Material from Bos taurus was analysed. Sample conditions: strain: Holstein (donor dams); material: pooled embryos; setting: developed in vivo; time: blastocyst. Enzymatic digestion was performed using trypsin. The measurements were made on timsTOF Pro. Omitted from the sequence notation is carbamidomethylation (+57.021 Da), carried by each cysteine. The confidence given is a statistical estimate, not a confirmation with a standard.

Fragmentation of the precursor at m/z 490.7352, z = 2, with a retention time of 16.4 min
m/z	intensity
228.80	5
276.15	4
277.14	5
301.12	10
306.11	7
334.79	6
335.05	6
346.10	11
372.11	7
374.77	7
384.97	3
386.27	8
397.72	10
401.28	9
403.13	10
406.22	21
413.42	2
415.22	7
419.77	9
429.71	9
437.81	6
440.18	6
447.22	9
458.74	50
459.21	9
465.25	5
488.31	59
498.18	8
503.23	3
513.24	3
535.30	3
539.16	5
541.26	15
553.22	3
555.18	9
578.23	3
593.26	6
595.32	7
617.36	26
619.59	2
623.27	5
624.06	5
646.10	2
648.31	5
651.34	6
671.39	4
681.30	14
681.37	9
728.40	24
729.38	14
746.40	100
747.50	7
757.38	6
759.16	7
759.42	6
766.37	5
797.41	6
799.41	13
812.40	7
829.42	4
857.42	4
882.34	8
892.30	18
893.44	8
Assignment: SM(+15.99)EESIIR
Posterior probability: 99%
Other candidates: none close
Modifications: oxidation on M2; Chemical formula: C39H69N11O16S; Theoretical neutral mass: 979.4644 Da; Intensity explained: 46%; Protein's organism: Bos taurus; Observed mass: 979.456 Da; Order not shown by the fragments: I6-R8
Assigned peaks:
* 346.10 = b(3)-H2O
* 401.28 = y(3)
* 415.22 = y(7)-CH4SO++
* 447.22 = y(7)++
* 458.74 = precursor-CH4SO++
* 488.31 = y(4)
* 617.36 = y(5)
* 728.40 = y(6)-H2O
* 729.38 = y(6)-NH3
* 746.40 = y(6)
* 893.44 = y(7)